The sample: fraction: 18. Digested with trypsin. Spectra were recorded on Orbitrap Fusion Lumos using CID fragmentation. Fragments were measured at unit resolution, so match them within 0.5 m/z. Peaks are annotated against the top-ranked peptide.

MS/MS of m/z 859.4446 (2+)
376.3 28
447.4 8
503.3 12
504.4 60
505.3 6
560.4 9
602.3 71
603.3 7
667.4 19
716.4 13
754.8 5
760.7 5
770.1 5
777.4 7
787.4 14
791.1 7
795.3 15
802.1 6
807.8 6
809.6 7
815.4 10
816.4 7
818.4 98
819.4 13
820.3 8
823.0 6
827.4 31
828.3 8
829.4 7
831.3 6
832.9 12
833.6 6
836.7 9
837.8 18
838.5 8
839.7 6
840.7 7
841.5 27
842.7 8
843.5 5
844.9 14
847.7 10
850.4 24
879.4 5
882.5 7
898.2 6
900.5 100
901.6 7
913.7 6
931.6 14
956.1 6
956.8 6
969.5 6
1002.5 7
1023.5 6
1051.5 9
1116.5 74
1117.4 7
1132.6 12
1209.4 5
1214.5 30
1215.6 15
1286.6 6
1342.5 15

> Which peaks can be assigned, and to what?
y1 376.3 | y2 447.4 | b3 503.3 | y3 504.4 | y3+i 505.3 | b4 602.3 | b4+i 603.3 | y4 667.4 | b5 716.4 | b6 787.4 | y5 818.4 | y5+i 819.4 | precursor-H2O^2 850.4 | b7-H2O 882.5 | b7 900.5 | b7+i 901.6 | y6 931.6 | y7 1002.5 | a8 1023.5 | b8 1051.5 | y8 1116.5 | y8+i 1117.4 | b9 1214.5 | y9 1215.6 | y10 1286.6 | b11 1342.5

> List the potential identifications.
1) [+229.1629]-DSAVNAIC[+47.9847]YGAK[+229.1629] [0.90]

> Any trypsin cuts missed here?
Zero missed sites.

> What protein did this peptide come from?
H/ACA ribonucleoprotein complex subunit DKC1 (DKC1, O60832), residues 303 to 314.

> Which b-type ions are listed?
b3, b4, b5, b6, b7, b8, b9 and b11.

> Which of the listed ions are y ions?
y1, y2, y3, y4, y5, y6, y7, y8, y9 and y10.